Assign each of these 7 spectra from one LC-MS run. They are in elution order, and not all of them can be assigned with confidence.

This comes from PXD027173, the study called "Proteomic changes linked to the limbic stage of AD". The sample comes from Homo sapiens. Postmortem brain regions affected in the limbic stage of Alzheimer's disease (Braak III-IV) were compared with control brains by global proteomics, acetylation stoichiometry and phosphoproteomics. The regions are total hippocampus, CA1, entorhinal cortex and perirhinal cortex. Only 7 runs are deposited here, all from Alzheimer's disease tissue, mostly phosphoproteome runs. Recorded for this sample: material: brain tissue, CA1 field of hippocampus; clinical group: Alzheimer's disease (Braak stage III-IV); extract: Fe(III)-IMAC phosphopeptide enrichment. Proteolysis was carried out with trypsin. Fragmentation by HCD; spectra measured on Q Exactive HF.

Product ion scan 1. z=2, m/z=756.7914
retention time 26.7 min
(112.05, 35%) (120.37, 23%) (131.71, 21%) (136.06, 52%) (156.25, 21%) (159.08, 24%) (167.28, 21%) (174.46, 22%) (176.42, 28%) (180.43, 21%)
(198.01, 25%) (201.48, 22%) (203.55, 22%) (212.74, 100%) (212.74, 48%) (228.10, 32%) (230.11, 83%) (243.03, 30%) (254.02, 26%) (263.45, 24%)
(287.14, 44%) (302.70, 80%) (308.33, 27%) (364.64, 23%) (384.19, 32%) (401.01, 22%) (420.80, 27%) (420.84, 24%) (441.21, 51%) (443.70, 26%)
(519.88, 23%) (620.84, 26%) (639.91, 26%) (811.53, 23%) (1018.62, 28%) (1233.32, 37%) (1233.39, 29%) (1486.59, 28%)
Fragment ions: 159.08 = b2 | 228.10 = b3-18 | 230.11 = y2 | 287.14 = y3 | 384.19 = y4 | 441.21 = y5
First choice: SASYS[Phospho]SGHSQGPGPN
Estimated probability: 0.40
Also possible: SASYSS[Phospho]GHSQGPGPN, probability 0.20; SAS[Phospho]YSSGHSQGPGPN, probability 0.20; SASYSSGHS[Phospho]QGPGPN, probability 0.10
Measured neutral mass: 1511.568 Da

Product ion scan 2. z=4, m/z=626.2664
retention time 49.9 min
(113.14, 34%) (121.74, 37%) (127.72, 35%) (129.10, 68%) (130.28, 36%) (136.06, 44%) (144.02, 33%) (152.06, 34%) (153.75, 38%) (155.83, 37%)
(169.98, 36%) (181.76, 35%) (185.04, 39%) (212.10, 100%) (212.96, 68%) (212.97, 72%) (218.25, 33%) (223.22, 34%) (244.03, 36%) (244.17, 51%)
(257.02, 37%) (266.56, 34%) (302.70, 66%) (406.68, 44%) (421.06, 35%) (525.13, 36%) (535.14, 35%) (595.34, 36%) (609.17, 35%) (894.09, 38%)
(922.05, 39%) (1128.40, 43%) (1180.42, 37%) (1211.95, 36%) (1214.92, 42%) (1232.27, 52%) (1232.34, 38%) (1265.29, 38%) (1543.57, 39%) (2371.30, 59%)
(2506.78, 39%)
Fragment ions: none made
First choice: no peptide assigned
Measured neutral mass: 2501.036 Da

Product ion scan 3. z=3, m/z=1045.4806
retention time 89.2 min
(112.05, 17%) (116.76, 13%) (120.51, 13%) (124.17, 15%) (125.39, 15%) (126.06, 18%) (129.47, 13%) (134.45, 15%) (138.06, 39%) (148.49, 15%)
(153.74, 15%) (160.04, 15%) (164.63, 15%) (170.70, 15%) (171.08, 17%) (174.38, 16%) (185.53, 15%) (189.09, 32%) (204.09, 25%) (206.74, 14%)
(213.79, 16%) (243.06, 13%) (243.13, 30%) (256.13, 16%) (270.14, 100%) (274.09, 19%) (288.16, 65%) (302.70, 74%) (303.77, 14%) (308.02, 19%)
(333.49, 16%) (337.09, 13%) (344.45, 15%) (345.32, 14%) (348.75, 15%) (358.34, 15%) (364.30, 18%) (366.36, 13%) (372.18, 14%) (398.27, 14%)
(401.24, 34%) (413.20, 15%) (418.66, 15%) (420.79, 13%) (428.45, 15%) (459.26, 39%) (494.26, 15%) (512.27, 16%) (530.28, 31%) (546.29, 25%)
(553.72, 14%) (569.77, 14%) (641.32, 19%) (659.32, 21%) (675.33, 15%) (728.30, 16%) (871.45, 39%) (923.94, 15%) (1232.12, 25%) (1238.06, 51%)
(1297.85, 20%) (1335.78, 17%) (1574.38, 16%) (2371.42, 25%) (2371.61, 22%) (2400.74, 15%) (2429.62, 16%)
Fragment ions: 171.08 = b2-18 | 189.09 = b2 | 270.14 = b3-18 | 288.16 = b3 | 372.18 = int(LEE) | 401.24 = b4 | 413.20 = int(PVES) | 459.26 = y4 | 512.27 = b5-18 | 530.28 = b5 | 546.29 = y5 | 641.32 = b6-18 | 659.32 = b6 | 675.33 = y6 | 871.45 = y8
First choice: STVLEEPVQEDATQETHISS[Phospho]PVESPSQK picked at isotope +2
Estimated probability: 0.50
Also possible: STVLEEPVQEDATQETHIS[Phospho]SPVESPSQK picked at isotope +2, probability 0.30; STVLEEPVQEDATQET[Phospho]HISSPVESPSQK picked at isotope +2, probability 0.05
Measured neutral mass: 3133.420 Da (M+2 peak)

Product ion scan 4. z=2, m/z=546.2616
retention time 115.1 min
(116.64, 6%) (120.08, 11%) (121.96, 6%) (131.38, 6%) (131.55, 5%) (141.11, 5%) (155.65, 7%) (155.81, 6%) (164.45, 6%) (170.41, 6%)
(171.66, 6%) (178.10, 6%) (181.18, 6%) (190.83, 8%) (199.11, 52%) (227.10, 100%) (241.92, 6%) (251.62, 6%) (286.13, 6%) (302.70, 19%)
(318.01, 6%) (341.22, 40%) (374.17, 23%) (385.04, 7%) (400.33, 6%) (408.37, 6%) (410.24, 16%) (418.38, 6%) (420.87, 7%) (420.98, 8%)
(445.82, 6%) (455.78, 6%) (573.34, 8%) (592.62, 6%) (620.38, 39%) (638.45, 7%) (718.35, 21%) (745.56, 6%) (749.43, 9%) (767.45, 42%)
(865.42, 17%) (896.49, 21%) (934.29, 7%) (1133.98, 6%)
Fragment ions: 120.08 = F immonium | 199.11 = a2 | 227.10 = b2 | 341.22 = y3 | 374.17 = b3 | 410.24 = y4-98 | 620.38 = y6-98 | 718.35 = y6 | 767.45 = y7-98 | 865.42 = y7 | 896.49 = y8-98
First choice: PEFPLS[Phospho]PPK
Estimated probability: 0.99
Also possible: none
Share of listed intensity explained: 63% | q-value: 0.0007 | Measured neutral mass: 1090.509 Da | Peptide ends: one end was not made by the enzyme | Order not fixed by the main ion series: P1-E2, P4-S6, P7-K9

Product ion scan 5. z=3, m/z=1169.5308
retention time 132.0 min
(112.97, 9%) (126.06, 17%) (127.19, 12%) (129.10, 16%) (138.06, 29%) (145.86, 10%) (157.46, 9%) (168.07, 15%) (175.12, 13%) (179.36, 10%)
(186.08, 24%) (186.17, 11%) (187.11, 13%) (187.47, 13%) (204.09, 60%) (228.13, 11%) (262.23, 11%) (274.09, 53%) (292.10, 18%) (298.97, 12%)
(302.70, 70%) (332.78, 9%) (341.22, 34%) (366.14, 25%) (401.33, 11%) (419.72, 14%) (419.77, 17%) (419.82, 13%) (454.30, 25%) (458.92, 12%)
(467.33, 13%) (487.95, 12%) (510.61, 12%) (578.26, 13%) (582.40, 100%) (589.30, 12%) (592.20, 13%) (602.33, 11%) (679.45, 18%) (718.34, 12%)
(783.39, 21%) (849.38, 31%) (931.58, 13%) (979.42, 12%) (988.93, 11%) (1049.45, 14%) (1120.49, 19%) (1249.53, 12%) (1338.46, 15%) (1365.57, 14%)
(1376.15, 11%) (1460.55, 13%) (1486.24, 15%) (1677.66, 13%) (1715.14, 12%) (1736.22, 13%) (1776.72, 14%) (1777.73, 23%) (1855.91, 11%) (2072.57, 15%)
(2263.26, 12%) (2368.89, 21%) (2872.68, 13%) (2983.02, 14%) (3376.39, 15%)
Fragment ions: 175.12 = y1 | 228.13 = int(LGG) | 341.22 = int(LGGL) | 582.40 = b6 | 589.30 = y5 | 679.45 = b7 | 718.34 = y6 | 849.38 = y7 | 988.93 = y18-98^2 | 1049.45 = y9 | 1120.49 = y10 | 1249.53 = y11 | 1677.66 = y15-98 | 1776.72 = y16-98 | 1777.73 = y16-98 isotope
First choice: KLGGLLPPGGEGGPEATVVS[Phospho]DEDEAAEMEDEAVR picked at isotope +2
Estimated probability: 0.90
Also possible: none
Share of listed intensity explained: 28% | Measured neutral mass: 3505.571 Da (M+2 peak) | Order not fixed by the main ion series: K1-L6, P8-D23, A26-E27, D30-V33

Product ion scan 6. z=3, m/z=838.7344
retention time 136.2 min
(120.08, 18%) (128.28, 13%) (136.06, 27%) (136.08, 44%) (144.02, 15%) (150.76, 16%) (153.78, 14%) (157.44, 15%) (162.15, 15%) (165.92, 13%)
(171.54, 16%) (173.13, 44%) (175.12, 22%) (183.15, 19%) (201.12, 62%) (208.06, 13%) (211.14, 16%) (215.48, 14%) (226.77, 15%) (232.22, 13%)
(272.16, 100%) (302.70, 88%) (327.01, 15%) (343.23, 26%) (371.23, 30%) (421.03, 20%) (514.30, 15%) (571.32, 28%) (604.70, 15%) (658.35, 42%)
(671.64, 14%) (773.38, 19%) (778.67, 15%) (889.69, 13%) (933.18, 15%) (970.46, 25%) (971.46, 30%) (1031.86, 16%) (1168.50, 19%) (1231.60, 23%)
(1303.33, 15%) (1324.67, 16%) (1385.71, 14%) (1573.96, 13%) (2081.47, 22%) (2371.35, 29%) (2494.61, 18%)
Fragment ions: 120.08 = F immonium | 136.08 = Y immonium | 173.13 = a2 | 175.12 = y1 | 183.15 = int(PI-28) | 201.12 = b2 | 211.14 = int(PI) | 272.16 = b3 | 343.23 = a4 | 371.23 = b4 | 514.30 = y4 | 571.32 = y5 | 658.35 = y6 | 773.38 = y7
First choice: SIAVFGPIVNEGY[Phospho]VNTDSGPELR
Estimated probability: 0.70
Also possible: SIAVFGPIVNEGYVNT[Phospho]DSGPELR, probability 0.20
Measured neutral mass: 2513.181 Da

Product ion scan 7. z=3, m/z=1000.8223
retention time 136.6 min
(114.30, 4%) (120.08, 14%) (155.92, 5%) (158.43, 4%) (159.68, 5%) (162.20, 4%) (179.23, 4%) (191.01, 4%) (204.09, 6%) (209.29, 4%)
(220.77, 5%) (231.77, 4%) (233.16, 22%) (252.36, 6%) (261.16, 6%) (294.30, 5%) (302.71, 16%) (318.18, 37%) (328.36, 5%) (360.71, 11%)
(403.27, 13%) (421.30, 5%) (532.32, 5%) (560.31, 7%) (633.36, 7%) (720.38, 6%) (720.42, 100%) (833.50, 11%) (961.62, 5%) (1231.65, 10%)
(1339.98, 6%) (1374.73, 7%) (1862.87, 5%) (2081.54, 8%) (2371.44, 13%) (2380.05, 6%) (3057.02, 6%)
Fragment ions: 120.08 = F immonium | 233.16 = a2 | 261.16 = b2 | 318.18 = b3 | 360.71 = y6^2 | 532.32 = a5 | 560.31 = b5 | 720.42 = y6 | 833.50 = y7 | 1374.73 = y12
First choice: LFGLEGPGSASSAGGGLS[Phospho]PSDELLPPLTHR picked at isotope +1
Estimated probability: 0.40
Also possible: LFGLEGPGSASS[Phospho]AGGGLSPSDELLPPLTHR picked at isotope +1, probability 0.05; LFGLEGPGSAS[Phospho]SAGGGLSPSDELLPPLTHR picked at isotope +1, probability 0.05; LFGLEGPGS[Phospho]ASSAGGGLSPSDELLPPLTHR picked at isotope +1, probability 0.05
Measured neutral mass: 2999.445 Da (M+1 peak)